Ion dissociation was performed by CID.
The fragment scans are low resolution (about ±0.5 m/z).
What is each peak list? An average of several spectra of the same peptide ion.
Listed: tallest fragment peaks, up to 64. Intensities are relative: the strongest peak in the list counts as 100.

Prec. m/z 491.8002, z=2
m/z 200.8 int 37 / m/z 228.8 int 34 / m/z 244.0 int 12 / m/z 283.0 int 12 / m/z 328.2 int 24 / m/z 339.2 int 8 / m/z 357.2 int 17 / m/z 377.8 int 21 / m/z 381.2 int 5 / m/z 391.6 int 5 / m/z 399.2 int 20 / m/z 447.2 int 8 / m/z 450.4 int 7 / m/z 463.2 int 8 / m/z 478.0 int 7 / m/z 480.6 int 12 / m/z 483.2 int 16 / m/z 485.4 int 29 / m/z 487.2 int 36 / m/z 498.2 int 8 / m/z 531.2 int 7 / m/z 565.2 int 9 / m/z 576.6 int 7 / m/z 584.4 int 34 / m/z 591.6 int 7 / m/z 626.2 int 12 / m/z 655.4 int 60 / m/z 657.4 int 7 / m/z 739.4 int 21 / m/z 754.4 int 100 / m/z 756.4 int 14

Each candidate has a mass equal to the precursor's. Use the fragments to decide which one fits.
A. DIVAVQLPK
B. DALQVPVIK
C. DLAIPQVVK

The answer is A. b and y ions with a match: 13 for A, 2 for B and 3 for C.

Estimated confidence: 99%
Assignments:
754.4 y7
655.4 y6
584.4 y5
228.8 b2
485.4 y4
328.2 b3
739.4 b7
377.8 y7++
399.2 b4
357.2 y3
244.0 y2
626.2 b6
498.2 b5
339.2 y3-H2O
381.2 b4-H2O